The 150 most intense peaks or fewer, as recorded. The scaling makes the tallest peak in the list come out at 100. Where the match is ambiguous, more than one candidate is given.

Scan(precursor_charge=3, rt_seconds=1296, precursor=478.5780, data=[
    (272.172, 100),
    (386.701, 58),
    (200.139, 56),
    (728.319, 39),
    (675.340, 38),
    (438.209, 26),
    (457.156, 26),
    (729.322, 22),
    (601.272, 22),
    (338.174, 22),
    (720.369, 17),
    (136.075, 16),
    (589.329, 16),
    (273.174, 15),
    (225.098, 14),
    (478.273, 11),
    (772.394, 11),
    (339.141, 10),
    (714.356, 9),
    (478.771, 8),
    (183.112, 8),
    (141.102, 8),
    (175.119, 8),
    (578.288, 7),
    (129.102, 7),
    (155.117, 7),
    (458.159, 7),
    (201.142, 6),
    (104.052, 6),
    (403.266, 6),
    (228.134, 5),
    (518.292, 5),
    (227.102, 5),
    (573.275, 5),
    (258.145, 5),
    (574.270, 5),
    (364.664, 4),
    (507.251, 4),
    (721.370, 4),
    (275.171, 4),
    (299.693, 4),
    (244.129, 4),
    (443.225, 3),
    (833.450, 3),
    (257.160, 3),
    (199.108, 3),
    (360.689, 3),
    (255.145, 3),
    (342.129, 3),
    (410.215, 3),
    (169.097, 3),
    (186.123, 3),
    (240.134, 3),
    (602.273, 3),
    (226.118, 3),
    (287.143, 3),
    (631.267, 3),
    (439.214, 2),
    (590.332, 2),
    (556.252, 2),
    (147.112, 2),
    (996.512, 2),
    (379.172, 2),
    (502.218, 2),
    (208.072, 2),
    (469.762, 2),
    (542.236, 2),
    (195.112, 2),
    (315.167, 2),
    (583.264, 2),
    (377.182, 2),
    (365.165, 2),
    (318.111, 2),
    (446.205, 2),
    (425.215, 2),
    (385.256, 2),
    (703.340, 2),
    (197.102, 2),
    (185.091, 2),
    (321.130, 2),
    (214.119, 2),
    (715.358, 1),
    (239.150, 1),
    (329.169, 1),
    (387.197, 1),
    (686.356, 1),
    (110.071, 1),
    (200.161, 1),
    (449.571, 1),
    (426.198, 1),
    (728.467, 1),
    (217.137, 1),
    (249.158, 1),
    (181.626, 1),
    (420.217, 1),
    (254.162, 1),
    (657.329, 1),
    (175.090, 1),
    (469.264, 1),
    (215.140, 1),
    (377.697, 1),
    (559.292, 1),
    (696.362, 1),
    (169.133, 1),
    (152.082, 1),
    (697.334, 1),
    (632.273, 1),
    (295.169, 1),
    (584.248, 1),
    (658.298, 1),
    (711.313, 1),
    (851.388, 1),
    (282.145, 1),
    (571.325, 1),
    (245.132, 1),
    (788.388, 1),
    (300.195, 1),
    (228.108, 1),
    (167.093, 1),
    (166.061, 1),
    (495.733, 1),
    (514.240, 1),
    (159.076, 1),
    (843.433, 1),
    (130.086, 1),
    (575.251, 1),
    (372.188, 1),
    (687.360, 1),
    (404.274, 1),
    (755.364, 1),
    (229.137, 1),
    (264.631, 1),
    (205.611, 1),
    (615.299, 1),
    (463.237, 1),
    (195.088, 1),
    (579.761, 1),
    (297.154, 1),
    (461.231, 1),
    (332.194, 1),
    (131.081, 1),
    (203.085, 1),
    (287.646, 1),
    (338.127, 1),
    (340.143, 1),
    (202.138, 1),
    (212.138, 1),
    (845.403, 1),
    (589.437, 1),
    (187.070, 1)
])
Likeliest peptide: SHNVYIMADKQK
Match probability: 99%
Other candidates: none in contention
Molecular formula: C62H100N18O19S
Theoretical neutral mass: 1432.7133 Da
Precursor error: -0.8 ppm
Bonds covered: 10 of 11
Species: Aequorea victoria
Specificity: one end was not made by the enzyme
Order not shown by the fragments: S1-H2
Peak annotations: 104.052 [immonium M], 110.071 [immonium H], 129.102 [y1-H2O+], 130.086 [y1-NH3+], 136.075 [immonium Y], 147.112 [y1+], 197.102 [a2+], 202.138 [y3++], 225.098 [b2+], 257.160 [y2-H2O+], 258.145 [y2-NH3+], 275.171 [y2+], 295.169 [y5++], 315.167 [internal-ADK], 318.111 [internal-MAD], 321.130 [b3-H2O+], 339.141 [b3+], 340.143 [b3+ 13C], 360.689 [y6++], 372.188 [internal-DKQ], 377.182 [internal-NVY], 385.256 [y3-H2O+], 403.266 [y3+], 404.274 [y3+ 13C], 410.215 [a4+], 438.209 [b4+], 439.214 [b4+ 13C], 443.225 [internal-ADKQ], 446.205 [internal-MADK], 514.240 [internal-HNVY], 518.292 [y4+], 573.275 [a5+], 583.264 [b5-H2O+], 584.248 [b5-NH3+], 589.329 [y5+], 590.332 [y5+ 13C], 601.272 [b5+], 602.273 [b5+ 13C], 697.334 [b6-NH3+], 703.340 [y6-NH3+], 714.356 [b6+], 715.358 [b6+ 13C], 720.369 [y6+], 721.370 [y6+ 13C], 833.450 [y7+], 845.403 [b7+], 996.512 [y8+]

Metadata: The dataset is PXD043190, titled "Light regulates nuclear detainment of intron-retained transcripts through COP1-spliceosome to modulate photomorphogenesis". Taxonomy: Arabidopsis thaliana. Sample details: genotype: DCS1 overexpression (YFP tag); treatment: immunoprecipitation bait DCS1 (YFP tag). The proteins were cleaved with trypsin. Data were collected with HCD fragmentation on Orbitrap Fusion.